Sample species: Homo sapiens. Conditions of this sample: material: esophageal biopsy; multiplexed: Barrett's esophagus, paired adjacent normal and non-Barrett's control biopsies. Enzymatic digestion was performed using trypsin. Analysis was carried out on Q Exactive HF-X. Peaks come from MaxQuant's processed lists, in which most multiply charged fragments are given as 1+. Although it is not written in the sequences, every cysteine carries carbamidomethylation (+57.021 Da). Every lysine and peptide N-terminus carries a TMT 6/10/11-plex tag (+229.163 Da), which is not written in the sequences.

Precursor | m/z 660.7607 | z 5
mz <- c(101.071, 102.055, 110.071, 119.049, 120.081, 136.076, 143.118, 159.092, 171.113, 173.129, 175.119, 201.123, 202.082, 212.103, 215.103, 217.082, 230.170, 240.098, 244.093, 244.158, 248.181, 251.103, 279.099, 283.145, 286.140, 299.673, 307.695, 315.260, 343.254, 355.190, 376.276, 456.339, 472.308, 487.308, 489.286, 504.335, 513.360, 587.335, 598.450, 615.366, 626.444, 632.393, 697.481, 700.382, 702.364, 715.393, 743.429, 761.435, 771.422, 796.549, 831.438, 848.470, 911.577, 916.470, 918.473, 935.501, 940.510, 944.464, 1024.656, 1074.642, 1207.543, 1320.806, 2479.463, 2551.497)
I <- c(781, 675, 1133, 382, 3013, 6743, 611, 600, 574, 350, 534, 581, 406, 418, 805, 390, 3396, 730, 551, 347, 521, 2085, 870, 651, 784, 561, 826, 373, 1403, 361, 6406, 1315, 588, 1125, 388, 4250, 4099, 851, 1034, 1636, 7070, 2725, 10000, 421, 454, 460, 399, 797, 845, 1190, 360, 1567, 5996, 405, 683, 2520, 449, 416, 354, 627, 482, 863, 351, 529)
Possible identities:
1. LIGLAVDYFDGGKDQNSLSSEQQK | 0.99
Elemental formula: C137[13C]12H238N33[15N]3O47 | Calculated monoisotopic mass: 3298.7654 Da | Mass error: +0.5 ppm | Matched intensity: 86% | Cleavages seen: 14 of 23 | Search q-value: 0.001 | Species: Homo sapiens | Order not fixed by the main ion series: F9-L18
Fragment annotation:
y1 376.276
y2 504.335
y3 632.393
y4 761.435
y5 848.470
y6 935.501
b1 343.254
b2 456.339
b3 513.360
b4 626.444
b5 697.481
b6 796.549
b7 911.577
b8 1074.642
y2-NH3 487.308
y2-NH3(2+) 244.158
y3-NH3 615.366
y4-H2O 743.429
y5-NH3 831.438
y6-NH3 918.473
a1 315.260
a4 598.450
internal-IG-CO 143.118
internal-IG 171.113
internal-SL-CO 173.129
internal-SL 201.123
internal-NS 202.082
internal-VD 215.103
internal-SE 217.082
internal-DQ 244.093
internal-DY-CO 251.103
internal-DY 279.099
internal-AVD 286.140
internal-GGK 472.308
internal-DGGK 587.335
internal-KDQN 715.393
immonium Q 101.071
immonium E 102.055
immonium F 120.081
immonium Y 136.076
intact tag 230.170